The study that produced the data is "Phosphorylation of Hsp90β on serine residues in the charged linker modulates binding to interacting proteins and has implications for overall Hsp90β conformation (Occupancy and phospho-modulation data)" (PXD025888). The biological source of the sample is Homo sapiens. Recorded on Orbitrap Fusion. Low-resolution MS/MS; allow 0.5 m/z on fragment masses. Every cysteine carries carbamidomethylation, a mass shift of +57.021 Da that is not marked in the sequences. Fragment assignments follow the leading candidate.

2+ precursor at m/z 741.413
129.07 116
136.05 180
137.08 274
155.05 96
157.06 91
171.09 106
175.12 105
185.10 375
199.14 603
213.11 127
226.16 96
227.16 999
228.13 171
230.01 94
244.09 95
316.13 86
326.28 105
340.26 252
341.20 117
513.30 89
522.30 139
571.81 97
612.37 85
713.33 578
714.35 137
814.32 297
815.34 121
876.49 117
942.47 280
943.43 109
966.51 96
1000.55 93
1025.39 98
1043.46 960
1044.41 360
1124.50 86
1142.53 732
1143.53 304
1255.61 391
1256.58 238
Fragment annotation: y(1) 185.10; y(2) 316.13; y(5) 713.33; y(6) 814.32; y(7) 942.47; y(8) 1043.46; y(9) 1142.53; y(9)²⁺ 571.81; y(10) 1255.61; b(2) 227.16; b(3) 340.26; y(8)-H2O 1025.39; y(8)-H2O²⁺ 513.30; y(9)-H2O 1124.50; b(5)-H2O 522.30; a(2) 199.14; Imm-Y 136.05; y(5)+i 714.35; y(6)+i 815.34; y(7)+i 943.43; y(8)+i 1044.41; y(9)+i 1143.53; y(10)+i 1256.58
Hits:
1. ILIVTQTPHYMR(+10.01) (prob. 99%)
Modified residues: a heavy SILAC label on R12 | Formula: C61[13C]6H110N14[15N]4O17S | Intensity explained: 79% | From protein: La-related protein 1 (LARP1, Q6PKG0) | Taxon: Homo sapiens | Neutral mass: 1480.811 Da | Order taken from the database: P8-Y10